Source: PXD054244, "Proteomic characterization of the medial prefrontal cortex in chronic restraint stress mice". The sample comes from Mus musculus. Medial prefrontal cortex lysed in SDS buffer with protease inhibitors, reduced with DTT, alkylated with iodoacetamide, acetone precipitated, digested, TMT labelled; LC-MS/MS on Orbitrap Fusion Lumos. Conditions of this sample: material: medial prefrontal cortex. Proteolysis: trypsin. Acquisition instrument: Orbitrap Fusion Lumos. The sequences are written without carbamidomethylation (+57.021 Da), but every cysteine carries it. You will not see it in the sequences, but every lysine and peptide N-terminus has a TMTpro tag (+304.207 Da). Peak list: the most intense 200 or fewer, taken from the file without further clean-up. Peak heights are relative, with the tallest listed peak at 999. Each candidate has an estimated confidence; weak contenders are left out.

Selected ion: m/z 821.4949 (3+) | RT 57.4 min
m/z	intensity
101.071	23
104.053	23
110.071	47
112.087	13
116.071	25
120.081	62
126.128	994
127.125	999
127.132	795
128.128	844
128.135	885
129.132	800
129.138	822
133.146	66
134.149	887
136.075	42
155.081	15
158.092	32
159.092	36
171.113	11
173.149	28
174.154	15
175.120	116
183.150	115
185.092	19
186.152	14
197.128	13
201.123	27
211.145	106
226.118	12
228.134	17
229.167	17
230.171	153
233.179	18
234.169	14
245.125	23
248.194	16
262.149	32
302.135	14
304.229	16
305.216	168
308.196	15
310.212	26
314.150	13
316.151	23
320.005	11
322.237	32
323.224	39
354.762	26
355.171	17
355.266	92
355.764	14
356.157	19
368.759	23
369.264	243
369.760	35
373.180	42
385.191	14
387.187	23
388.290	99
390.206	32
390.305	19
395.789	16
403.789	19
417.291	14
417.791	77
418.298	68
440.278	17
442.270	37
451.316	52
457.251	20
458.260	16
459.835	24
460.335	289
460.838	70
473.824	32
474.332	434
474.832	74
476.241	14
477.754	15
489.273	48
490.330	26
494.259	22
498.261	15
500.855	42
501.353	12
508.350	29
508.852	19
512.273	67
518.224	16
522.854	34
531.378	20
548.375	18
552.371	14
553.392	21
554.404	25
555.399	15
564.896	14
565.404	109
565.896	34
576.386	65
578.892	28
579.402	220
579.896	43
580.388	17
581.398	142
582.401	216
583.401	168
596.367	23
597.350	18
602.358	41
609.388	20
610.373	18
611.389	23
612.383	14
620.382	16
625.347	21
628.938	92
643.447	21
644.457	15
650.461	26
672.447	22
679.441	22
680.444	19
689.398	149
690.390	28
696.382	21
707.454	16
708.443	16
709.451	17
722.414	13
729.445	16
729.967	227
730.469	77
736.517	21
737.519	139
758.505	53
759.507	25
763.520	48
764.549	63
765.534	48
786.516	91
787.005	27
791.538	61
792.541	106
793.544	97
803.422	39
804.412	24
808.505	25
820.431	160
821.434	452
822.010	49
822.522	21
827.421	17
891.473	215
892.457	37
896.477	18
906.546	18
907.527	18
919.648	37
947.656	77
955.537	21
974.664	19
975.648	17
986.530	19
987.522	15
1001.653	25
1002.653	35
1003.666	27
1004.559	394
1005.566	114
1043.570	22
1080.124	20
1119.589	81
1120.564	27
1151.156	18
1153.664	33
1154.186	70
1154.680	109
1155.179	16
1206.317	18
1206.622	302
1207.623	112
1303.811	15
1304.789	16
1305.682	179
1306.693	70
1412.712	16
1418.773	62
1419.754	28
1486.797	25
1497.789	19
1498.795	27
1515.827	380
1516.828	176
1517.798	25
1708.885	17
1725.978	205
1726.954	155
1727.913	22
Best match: KPIPLVSDLAMSLVQSR
Certainty: 0.99
Modified residues: only the fixed ones
Matched intensity: 69%
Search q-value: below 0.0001
Source protein: Protein unc-13 homolog A (Unc13a, Q4KUS2)
Protein positions: 507-523
Taxon: Mus musculus
Peak identities: 175.12 (y1) | 262.15 (y2) | 390.21 (y3) | 489.27 (y4) | 602.36 (y5) | 689.40 (y6) | 891.47 (y8) | 1004.56 (y9) | 1119.59 (y10) | 1206.62 (y11) | 1305.68 (y12) | 1418.77 (y13) | 1515.83 (y14) | 1725.98 (y16) | 737.52 (b1) | 369.26 (b1++) | 417.79 (b2++) | 947.66 (b3) | 474.33 (b3++) | 522.85 (b4++) | 579.40 (b5++) | 628.94 (b6++) | 672.45 (b7++) | 729.97 (b8++) | 786.52 (b9++) | 158.09 (y1-NH3) | 245.13 (y2-NH3) | 373.18 (y3-NH3) | 803.42 (y7-NH3) | 1498.80 (y14-NH3) | 183.15 (internal PI-CO) | 201.12 (internal SL) | 211.15 (internal PI) | 228.13 (internal VQ) | 302.14 (internal VSD) | 308.20 (internal PIP) | 310.21 (internal PLV) | 316.15 (internal SDL) | 387.19 (internal SDLA) | 512.27 (internal PLVSD) | 101.07 (imm(Q)) | 104.05 (imm(M)) | 112.09 (imm(R-NH3)) | 305.22 (whole tag) | 126.13 (reporter) | 127.13 (reporter) | 127.13 (reporter) | 128.13 (reporter) | 128.14 (reporter) | 129.13 (reporter) | 129.14 (reporter) | 133.15 (reporter) | 134.15 (reporter) | 474.83 (b3++ isotope) | 730.47 (b8++ isotope) | 1005.57 (y9 isotope) | 1207.62 (y11 isotope) | 1306.69 (y12 isotope) | 1516.83 (y14 isotope)